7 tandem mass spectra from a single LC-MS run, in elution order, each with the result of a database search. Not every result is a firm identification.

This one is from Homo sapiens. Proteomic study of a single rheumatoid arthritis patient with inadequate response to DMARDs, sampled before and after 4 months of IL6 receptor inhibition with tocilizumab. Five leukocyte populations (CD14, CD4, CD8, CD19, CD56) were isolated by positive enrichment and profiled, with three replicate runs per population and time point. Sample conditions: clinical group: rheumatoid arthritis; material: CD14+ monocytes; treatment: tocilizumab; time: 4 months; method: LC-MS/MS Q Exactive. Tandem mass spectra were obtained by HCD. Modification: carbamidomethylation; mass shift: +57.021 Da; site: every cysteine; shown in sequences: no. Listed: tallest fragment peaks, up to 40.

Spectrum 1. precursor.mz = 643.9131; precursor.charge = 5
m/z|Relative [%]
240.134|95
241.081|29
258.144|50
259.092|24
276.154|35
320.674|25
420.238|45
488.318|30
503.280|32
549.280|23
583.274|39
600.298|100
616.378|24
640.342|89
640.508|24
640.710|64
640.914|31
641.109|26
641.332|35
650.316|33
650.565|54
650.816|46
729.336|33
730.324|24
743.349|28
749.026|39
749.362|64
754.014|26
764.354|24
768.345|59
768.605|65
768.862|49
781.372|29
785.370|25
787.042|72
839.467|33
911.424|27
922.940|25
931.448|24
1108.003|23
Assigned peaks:
276.154  y2
503.280  y4
640.342  y5
320.674  y5^2
839.467  y7
420.238  y7^2
549.280  y9^2
749.026  y18^3
787.042  y19^3
600.298  b5
729.336  b6
258.144  y2-H2O
240.134  b2-NH3
583.274  b5-NH3
640.508  precursor-NH3^5
241.081  internal EE-H2O
259.092  internal EE
640.710  precursor-NH3^5+i
640.914  precursor-NH3^5+2i
641.109  precursor-NH3^5+3i
749.362  y18^3+i
Rank 1: KQVEDEKNSFREQLEEEEEAKHNLEK
Confidence: 0.90
Also possible: none in contention
Elemental formula: C135H215N39O52
Monoisotopic mass: 3214.5378 Da
Backbone bonds with an ion: 9 of 25
Observed mass: 3214.529 Da

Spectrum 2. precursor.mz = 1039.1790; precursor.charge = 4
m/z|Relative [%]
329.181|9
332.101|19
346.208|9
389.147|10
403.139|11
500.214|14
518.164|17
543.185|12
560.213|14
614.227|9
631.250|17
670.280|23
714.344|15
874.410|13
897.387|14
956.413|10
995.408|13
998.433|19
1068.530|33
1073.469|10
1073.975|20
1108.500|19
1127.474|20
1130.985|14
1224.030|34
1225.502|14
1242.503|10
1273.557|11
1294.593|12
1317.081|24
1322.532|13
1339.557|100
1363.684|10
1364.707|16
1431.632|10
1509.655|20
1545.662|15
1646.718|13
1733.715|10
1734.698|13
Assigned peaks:
346.208  y3
897.387  y7
998.433  y8
1127.474  y9
1242.503  y10
1339.557  y11
670.280  y11^2
1509.655  y13
1646.718  y14
956.413  y16^2
1073.469  y18^2
1130.985  y19^2
1224.030  y20^2
1273.557  y21^2
1317.081  y22^2
1545.662  y27^2
1733.715  y30^2
389.147  b3
560.213  b5
631.250  b6
329.181  y3-NH3
1322.532  y11-NH3
543.185  b5-NH3
614.227  b6-NH3
332.101  internal CGN
403.139  internal CGNA
1073.975  y18^2+i
Rank 1: IDCGNAGSCEGGN[Deamidated]DLSVWDYAHQHGIPDETCNNYQAK
Confidence: 0.98
Also possible: none in contention
Elemental formula: C171H249N51O65S3
Monoisotopic mass: 4152.6909 Da
Backbone bonds with an ion: 19 of 36
Observed mass: 4152.687 Da

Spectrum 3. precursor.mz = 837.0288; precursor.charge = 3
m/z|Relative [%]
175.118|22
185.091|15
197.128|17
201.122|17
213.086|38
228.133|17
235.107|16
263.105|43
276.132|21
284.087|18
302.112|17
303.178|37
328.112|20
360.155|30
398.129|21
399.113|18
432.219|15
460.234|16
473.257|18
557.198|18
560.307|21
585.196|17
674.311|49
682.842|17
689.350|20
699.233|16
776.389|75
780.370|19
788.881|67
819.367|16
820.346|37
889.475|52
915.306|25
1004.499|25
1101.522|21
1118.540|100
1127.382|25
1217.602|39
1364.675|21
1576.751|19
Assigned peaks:
175.118  y1
303.178  y2
432.219  y3
560.307  y4
689.350  y5
776.389  y6
889.475  y7
1004.499  y8
1118.540  y9
1217.602  y10
1364.675  y11
682.842  y11^2
1576.751  y13
788.881  y13^2
1101.522  y9-NH3
780.370  y13-NH3^2
284.087  b3-NH3
398.129  b4-H2O
399.113  b4-NH3
585.196  b5-NH3
699.233  b6-H2O
915.306  b8-H2O
1127.382  b10-H2O
185.091  internal DP-CO
201.122  internal IS
213.086  internal DP
302.112  internal DW
328.112  internal DPD
360.155  internal PDF
Rank 1: QGDDWDTDPDFVNDISEKEQR
Confidence: 0.99
Also possible: none in contention
Elemental formula: C105H153N29O43
Monoisotopic mass: 2508.0677 Da
Backbone bonds with an ion: 12 of 20
Observed mass: 2508.065 Da

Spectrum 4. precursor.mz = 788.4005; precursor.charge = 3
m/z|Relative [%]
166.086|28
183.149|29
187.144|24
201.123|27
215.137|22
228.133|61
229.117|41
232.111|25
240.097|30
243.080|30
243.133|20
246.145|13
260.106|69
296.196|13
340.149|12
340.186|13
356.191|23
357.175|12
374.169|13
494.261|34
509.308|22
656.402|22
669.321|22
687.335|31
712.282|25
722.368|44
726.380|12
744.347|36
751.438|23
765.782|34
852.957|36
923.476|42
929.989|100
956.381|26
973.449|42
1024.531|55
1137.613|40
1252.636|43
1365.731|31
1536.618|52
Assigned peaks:
509.308  y4
751.438  y6
923.476  y8
1024.531  y9
1137.613  y10
1252.636  y11
1365.731  y12
852.957  y15^2
929.989  y17^2
260.106  b2
232.111  a2
340.186  internal PLE
494.261  internal PGPLE
Rank 1: VCSSAPGPLELDLTGDLESFKK
Confidence: 0.90
Also possible: none in contention
Elemental formula: C103H167N25O36S
Monoisotopic mass: 2362.1726 Da
Backbone bonds with an ion: 10 of 21
Observed mass: 2362.180 Da

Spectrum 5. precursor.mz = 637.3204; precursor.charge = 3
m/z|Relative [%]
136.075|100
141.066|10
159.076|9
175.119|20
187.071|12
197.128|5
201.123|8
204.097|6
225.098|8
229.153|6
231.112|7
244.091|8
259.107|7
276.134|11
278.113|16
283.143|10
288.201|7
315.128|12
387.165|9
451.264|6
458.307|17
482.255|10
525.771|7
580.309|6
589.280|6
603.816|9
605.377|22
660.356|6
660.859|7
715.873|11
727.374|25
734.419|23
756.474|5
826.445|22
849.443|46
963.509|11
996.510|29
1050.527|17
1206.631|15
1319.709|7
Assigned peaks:
175.119  y1
288.201  y2
451.264  y3
580.309  y4
727.374  y5
826.445  y6
963.509  y7
482.255  y7^2
1050.527  y8
525.771  y8^2
1206.631  y10
603.816  y10^2
1319.709  y11
660.356  y11^2
187.071  b2
315.128  b3
715.873  y12-NH3^2
159.076  a2
225.098  internal SH
244.091  internal DQ
276.134  internal QF
136.075  imm(Y)
660.859  y11^2+i
Rank 1: ADQFQLGVSHVFEYIR isolated at M+1
Confidence: 0.50
Also possible: ADQFQ[Deamidated]LGVSHVFEYIR (confidence 0.35)
Observed mass: 1908.939 Da (M+1 peak)

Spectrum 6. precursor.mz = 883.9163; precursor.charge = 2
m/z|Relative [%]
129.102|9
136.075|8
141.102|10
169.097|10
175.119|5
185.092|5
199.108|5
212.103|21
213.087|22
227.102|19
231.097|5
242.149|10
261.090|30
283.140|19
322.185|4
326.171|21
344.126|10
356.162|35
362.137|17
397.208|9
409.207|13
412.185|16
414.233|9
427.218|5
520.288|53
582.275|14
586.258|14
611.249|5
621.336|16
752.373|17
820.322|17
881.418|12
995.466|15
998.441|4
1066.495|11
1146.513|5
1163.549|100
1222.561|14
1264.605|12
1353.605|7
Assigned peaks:
322.185  y2
520.288  y4
621.336  y5
752.373  y6
881.418  y7
995.466  y8
1066.495  y9
1163.549  y10
582.275  y10^2
1264.605  y11
242.149  b2
1146.513  y10-NH3
356.162  b3-NH3
586.258  b5-NH3
141.102  internal PA-CO
169.097  internal PA
199.108  internal TP
213.087  internal ET-H2O
231.097  internal ET
261.090  internal ME
283.140  internal PAN
344.126  internal MET-H2O
362.137  internal MET
412.185  internal PANE
Rank 1: QLMETPANEMTPTRF isolated at M+1
Confidence: 0.90
Also possible: none in contention
Elemental formula: C75H120N20O25S2
Monoisotopic mass: 1764.8175 Da
Backbone bonds with an ion: 10 of 14
Observed mass: 1765.818 Da (M+1 peak)

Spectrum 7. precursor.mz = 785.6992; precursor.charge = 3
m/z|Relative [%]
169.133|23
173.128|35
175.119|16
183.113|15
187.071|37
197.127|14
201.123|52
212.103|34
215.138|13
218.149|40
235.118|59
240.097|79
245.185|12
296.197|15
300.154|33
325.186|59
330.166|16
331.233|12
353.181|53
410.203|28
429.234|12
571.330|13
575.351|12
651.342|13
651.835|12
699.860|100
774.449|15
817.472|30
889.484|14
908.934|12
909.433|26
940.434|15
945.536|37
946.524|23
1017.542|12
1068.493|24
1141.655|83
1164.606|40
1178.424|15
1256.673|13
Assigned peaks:
218.149  y2
331.233  y3
774.449  y7
889.484  y8
1017.542  y9
1164.606  y10
651.342  y11^2
699.860  y12^2
908.934  y16^2
240.097  b2
353.181  b3
410.203  b4
201.123  y2-NH3
212.103  a2
325.186  a3
187.071  internal GE
235.118  internal PH
300.154  internal IGE
Rank 1: [Gln->pyro-Glu]-QQIGESDTDPHFQDALMQLAK
Confidence: 0.99
Also possible: none in contention
Elemental formula: C101H155N27O36S
Monoisotopic mass: 2354.0849 Da
Backbone bonds with an ion: 12 of 20
Observed mass: 2354.076 Da